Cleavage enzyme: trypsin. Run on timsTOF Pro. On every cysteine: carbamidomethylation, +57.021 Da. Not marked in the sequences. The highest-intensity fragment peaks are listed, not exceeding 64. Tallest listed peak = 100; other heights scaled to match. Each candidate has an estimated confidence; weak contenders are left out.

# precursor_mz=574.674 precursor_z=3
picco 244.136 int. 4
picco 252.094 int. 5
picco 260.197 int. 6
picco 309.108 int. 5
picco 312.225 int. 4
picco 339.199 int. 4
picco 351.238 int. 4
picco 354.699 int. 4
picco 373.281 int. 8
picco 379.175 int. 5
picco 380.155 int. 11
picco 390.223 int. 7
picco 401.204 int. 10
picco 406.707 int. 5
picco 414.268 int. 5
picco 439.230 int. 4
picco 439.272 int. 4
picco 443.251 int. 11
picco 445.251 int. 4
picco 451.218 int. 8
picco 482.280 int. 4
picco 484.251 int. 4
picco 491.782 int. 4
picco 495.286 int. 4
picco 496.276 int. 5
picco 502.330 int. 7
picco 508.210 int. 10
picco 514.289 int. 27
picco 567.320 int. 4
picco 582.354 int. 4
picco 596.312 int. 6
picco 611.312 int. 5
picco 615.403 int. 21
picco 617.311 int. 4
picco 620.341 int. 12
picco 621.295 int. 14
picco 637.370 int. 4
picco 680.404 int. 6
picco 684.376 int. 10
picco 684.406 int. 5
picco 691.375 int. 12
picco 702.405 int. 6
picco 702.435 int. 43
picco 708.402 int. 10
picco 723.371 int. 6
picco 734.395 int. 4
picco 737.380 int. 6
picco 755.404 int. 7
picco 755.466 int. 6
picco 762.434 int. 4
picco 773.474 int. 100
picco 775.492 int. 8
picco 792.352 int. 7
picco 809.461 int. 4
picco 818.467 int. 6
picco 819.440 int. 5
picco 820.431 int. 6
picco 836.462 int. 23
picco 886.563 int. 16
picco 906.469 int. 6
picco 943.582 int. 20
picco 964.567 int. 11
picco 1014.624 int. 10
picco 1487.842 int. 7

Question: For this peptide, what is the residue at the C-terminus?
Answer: Lysine (K)

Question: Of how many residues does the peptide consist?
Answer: 18 residues long.

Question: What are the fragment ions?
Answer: y2 at 260.197 | y3 at 373.281 | y4 at 502.330 | y5 at 615.403 | y6 at 702.435 | y7 at 773.474 | y8 at 886.563 | y9 at 943.582 | y10 at 1014.624 | y16^2 at 762.434 | b3 at 312.225 | b7 at 637.370 | b8 at 708.402 | b10 at 836.462 | y7-H2O at 755.466 | b7-NH3 at 620.341 | b8-NH3 at 691.375 | b10-H2O at 818.467 | b10-NH3 at 819.440 | a8 at 680.404 | int ASLE at 401.204 | int SLEL at 443.251

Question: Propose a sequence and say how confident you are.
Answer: {"VVLNGPGAAGIASLELIK": "99%"}

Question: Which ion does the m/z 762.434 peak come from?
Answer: m/z 762.434, ion y16^2, the last 16 residues (LNGPGAAGIASLELIK), charge 2+.

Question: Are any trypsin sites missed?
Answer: None present.

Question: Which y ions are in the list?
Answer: y2, y3, y4, y5, y6, y7, y8, y9, y10 and y16.

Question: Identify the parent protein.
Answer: NADP-dependent malic enzyme (CCNA_03663, A0A0H3CFK2), residues 200 to 217.